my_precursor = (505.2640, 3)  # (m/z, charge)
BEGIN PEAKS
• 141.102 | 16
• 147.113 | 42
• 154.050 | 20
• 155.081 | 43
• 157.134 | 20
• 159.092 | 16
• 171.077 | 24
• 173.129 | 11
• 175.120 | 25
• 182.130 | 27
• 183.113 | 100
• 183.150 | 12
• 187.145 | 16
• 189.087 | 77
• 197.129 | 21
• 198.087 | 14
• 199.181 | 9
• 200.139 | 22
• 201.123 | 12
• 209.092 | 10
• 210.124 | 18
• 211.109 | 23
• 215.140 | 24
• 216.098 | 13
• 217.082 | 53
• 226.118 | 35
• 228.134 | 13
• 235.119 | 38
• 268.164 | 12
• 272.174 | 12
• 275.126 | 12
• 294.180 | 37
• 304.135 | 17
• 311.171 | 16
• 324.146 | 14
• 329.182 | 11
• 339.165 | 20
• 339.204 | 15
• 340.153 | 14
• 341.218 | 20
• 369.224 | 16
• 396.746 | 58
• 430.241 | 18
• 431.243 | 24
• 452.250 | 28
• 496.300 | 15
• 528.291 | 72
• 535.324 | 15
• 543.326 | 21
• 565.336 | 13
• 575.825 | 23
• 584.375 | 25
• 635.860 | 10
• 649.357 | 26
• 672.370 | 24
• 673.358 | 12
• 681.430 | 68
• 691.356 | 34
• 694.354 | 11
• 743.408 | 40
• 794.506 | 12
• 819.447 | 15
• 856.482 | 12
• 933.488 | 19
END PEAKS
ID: SEFGSVDGPLPRPR (confidence 0.90)
Error: +1.1 ppm | Matched intensity: 17% | Backbone bonds with an ion: 5 of 13 | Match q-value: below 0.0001 | Source protein: Transport and Golgi organization protein 1 homolog (MIA3, Q0VC16) | Protein's organism: Bos taurus | Neutral mass: 1512.770 Da
Fragment annotation:
m/z 175.12: y1
m/z 189.09: a2
m/z 217.08: b2
m/z 272.17: y2
m/z 396.75: y7^2+
m/z 575.83: y11^2+
m/z 649.36: y12^2+
Likely interfering peptide: GPLAELPSAR (2+), giving b2 155.08, b3 268.16, b4 339.20, y4 430.24, y5 543.33, y6 672.37, y7 743.41

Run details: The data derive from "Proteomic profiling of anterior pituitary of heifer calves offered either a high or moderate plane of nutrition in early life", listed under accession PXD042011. The sample comes from Bos taurus. Sample details: material: anterior pituitary; time: 21 weeks of age. The protein sample was treated with trypsin for digestion. Mass spectrometer Q Exactive HF, fragmentation HCD.